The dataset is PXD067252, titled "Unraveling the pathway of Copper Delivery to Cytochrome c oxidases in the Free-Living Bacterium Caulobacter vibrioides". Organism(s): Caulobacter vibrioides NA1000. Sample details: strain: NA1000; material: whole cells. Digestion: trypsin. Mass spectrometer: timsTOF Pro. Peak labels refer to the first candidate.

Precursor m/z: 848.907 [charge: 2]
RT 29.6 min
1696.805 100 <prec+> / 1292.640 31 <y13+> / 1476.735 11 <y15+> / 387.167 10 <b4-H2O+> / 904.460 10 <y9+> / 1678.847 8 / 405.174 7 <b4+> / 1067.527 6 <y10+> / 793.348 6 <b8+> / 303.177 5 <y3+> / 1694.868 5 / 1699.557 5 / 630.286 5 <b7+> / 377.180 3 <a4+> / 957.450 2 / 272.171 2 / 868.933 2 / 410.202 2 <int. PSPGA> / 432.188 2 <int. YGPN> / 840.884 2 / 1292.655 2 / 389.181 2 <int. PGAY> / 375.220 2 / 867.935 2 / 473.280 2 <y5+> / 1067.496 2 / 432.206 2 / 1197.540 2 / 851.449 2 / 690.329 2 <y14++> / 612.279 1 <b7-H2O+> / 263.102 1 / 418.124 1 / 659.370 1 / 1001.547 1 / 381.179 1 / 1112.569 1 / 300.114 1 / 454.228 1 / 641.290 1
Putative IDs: {"YGPSPGAYGPNYVAAGR": "90%"}
Modified residues: none; Share of listed intensity explained: 80%; Cleavages seen: 7 of 16; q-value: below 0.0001; Protein match: Uncharacterized protein (CCNA_00243, A0A0H3C442); Position in protein: 103-119; Species: Caulobacter vibrioides; Neutral mass: 1695.799 Da